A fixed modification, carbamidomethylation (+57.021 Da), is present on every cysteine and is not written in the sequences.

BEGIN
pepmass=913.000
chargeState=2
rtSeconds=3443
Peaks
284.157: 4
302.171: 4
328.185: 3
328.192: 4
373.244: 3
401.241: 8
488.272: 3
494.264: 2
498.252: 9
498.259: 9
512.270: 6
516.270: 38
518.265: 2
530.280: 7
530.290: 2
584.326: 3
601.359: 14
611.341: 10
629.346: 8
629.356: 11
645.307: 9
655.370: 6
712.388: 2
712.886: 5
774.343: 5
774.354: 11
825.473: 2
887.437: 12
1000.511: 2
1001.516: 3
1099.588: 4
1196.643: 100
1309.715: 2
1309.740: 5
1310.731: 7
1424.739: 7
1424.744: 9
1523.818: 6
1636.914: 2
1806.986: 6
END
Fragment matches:
498.252 → y4+
645.307 → y5+
774.354 → y6+
887.437 → y7+
1000.511 → y8+
1099.588 → y9+
1196.643 → y10+
1309.715 → y11+
655.370 → y11++
1424.744 → y12+
712.886 → y12++
1523.818 → y13+
1636.914 → y14+
302.171 → b3+
401.241 → b4+
516.270 → b5+
629.346 → b6+
825.473 → b8+
284.157 → b3-H2O+
498.259 → b5-H2O+
611.341 → b6-H2O+
1309.740 → b12-H2O+
373.244 → a4+
488.272 → a5+
601.359 → a6+
328.185 → internal LVD
1001.516 → y8+ 13C
Matches:
- STLVDIPVLLEFHGER (firm)
Modified residues: none
Calculated monoisotopic mass: 1823.9781 Da
Intensity explained: 82%
Bonds covered: 11 of 15
Protein's organism: Chryseobacterium nematophagum
Precursor neutral mass: 1823.985 Da
Residues whose order the peaks leave open: S1-T2, H13-R16

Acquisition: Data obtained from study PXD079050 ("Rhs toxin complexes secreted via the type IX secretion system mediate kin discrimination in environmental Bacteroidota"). Sample origin: Chryseobacterium nematophagum. Sample details: material: culture supernatant (secreted proteins); genotype: wild type; time: overnight culture; extract: TCA precipitation. The protease used was trypsin. Acquisition was done on timsTOF HT.